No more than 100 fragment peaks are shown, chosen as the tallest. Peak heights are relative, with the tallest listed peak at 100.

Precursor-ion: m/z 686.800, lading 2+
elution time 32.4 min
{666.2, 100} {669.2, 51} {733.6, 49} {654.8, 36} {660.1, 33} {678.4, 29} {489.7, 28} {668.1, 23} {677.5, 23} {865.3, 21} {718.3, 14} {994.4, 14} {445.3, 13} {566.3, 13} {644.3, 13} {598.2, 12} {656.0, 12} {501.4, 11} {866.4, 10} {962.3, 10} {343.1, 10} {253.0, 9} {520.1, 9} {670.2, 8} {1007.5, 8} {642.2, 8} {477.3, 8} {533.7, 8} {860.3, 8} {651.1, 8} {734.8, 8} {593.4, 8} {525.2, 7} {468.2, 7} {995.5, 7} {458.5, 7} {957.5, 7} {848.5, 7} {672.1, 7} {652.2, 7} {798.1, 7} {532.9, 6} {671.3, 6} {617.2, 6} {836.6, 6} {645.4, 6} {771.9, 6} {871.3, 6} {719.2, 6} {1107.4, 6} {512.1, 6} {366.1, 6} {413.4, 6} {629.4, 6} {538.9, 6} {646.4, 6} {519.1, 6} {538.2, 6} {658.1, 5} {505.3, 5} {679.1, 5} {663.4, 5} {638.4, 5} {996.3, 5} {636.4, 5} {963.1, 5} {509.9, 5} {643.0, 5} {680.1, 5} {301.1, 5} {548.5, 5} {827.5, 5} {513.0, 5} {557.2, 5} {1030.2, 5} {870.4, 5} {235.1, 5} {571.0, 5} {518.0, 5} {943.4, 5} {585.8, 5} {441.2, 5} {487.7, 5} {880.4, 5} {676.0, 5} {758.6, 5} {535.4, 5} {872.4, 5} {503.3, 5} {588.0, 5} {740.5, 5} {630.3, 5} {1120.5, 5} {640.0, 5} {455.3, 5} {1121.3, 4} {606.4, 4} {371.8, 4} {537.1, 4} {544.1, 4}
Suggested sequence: DHIM(ox)TDWDAPR (90%)
Mods: oxidation on M4; Elemental formula: C58H85N17O20S; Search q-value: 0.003
Fragment ions: 235.1 -> b2-H2O, 253.0 -> b2, 343.1 -> y3, 366.1 -> b3, 441.2 -> y4-NH3, 644.3 -> y5, 645.4 -> y5 M+1, 1007.5 -> y8, 1030.2 -> b8, 1120.5 -> y9

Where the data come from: Protease used: trypsin. Which fragmentation method? CID. Expect fragment mass errors of up to 0.5 m/z.